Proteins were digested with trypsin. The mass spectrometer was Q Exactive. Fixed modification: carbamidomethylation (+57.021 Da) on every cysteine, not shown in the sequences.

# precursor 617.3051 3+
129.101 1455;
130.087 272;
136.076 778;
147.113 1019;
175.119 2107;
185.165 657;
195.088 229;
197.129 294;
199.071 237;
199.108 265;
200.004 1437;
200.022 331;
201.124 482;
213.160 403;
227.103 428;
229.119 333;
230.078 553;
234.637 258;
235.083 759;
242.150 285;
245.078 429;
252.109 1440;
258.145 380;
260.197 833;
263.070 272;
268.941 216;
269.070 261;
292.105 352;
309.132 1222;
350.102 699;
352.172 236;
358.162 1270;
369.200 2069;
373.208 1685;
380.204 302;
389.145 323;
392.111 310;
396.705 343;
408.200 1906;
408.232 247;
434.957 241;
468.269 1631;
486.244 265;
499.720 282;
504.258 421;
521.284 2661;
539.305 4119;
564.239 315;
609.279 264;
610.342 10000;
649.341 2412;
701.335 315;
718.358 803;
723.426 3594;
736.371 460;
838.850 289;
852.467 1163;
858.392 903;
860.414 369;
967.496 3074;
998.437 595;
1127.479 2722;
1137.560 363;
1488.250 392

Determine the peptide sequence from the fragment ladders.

From precursor m/z 617.3051 and charge 3+, the neutral mass comes to 1848.893 Da.

y ladder, read from the C-terminal end, beginning with water plus a proton (19.018):
y1 175.119: +156.101 = R
y3 369.200: +194.081 = a gap, perhaps G + H
y4 468.269: +99.069 = V
y5 539.305: +71.036 = A
y6 610.342: +71.037 = A
y7 723.426: +113.084 = L/I
y8 852.467: +129.041 = E
y9 967.496: +115.029 = D
Gap from the last y ion to MH+: 882.40 = a gap of unknown composition

Take a proton (1.007) as the start and read the b series from the N-terminus:
b2 252.109: +251.102 = a gap, perhaps H + N
b3 309.132: +57.023 = G
b4 408.200: +99.068 = V
b5 521.284: +113.084 = L/I
b6 649.341: +128.057 = Q
b7 736.371: +87.030 = S
b9 998.437: +262.066 = a gap, perhaps D + M(+15.99), or M + M
b10 1127.479: +129.042 = E

Across the two ladders, b 736.371 to the complement of y 967.496: 147.04 = M(+15.99)

That gives [251.102 Da]GVLQSM(ox)DELAAV[194.081 Da]R; these steps do not settle the rest. Mass does not tell L from I, so L stands for either.

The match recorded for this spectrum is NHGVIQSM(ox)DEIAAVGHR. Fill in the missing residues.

NH weighs 251.102, for the gap of 251.102.
GH weighs 194.080, for the gap of 194.081.
Its calculated mass is 1848.890 Da, and the precursor gives 1848.893.

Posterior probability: 99%
Annotated peaks: 175.119 (y(1)+) | 369.200 (y(3)+) | 468.269 (y(4)+) | 234.637 (y(4)++) | 539.305 (y(5)+) | 610.342 (y(6)+) | 723.426 (y(7)+) | 852.467 (y(8)+) | 967.496 (y(9)+) | 252.109 (b(2)+) | 309.132 (b(3)+) | 408.200 (b(4)+) | 521.284 (b(5)+) | 649.341 (b(6)+) | 736.371 (b(7)+) | 998.437 (b(9)+) | 499.720 (b(9)++) | 1127.479 (b(10)+) | 564.239 (b(10)++) | 352.172 (y(3)-NH3+) | 1137.560 (y(11)-CH4SO+) | 235.083 (b(2)-NH3+) | 292.105 (b(3)-NH3+) | 504.258 (b(5)-NH3+) | 718.358 (b(7)-H2O+) | 380.204 (a(4)+) | 185.165 (VI-CO internal) | 195.088 (HG internal) | 213.160 (VI internal) | 242.150 (IQ internal) | 245.078 (DE internal) | 263.070 (M(ox)D internal) | 350.102 (SM(ox)D internal) | 358.162 (DEI internal) | 392.111 (M(ox)DE internal)